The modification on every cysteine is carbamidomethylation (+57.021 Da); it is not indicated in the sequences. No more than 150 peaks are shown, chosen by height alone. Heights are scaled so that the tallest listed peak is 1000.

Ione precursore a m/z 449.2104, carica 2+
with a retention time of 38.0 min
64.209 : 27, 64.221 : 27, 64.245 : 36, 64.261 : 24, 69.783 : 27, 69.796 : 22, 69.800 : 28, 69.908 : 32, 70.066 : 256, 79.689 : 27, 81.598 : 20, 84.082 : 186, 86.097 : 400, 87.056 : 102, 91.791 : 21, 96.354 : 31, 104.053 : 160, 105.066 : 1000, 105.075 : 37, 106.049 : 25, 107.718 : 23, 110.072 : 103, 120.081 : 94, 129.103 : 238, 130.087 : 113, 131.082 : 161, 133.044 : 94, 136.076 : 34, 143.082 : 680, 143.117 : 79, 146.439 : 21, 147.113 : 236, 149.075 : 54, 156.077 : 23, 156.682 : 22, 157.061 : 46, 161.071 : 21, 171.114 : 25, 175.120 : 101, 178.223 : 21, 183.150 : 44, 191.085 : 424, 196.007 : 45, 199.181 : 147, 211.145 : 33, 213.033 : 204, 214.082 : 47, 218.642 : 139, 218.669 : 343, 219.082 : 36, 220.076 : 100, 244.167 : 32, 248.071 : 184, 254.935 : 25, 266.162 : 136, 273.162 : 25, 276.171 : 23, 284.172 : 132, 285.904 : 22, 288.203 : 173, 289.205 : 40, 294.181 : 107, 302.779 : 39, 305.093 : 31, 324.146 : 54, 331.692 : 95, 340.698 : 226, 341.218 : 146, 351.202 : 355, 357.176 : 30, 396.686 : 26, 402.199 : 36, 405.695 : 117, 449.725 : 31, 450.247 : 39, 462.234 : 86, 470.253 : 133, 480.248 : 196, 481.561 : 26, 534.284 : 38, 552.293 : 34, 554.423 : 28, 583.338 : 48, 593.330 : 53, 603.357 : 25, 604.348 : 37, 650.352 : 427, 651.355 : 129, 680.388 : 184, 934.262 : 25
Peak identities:
147.113 y1 +K
294.181 y2 +F
351.202 y3 +G
480.248 y4 +E
593.330 y5 +I
650.352 y6 +G
405.695 y7(2+) +C
248.071 b2 +SC
305.093 b3 +G
129.103 y1-18
130.087 y1-17
276.171 y2-18
462.234 y4-18
396.686 y7-18(2+)
220.076 a2
357.176 GIEG internal
84.082 immonium K-17
86.097 immonium L/I
120.081 immonium F
133.044 immonium C(cam)
651.355 y6 13C
First choice: SCGIEGFK, 99%
Chemical formula: C38H60N10O13S | Error: +0.0 ppm | Bonds covered: 7 of 7 | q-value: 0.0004 | Protein: Mitochondrial ribosomal protein S11 (mRpS11, Q9VEN6)

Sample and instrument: Source organism: Drosophila melanogaster. The sample: material: flight muscle. Cleavage enzyme: trypsin. Peptides were fragmented with HCD and the spectra were recorded on Q Exactive HF.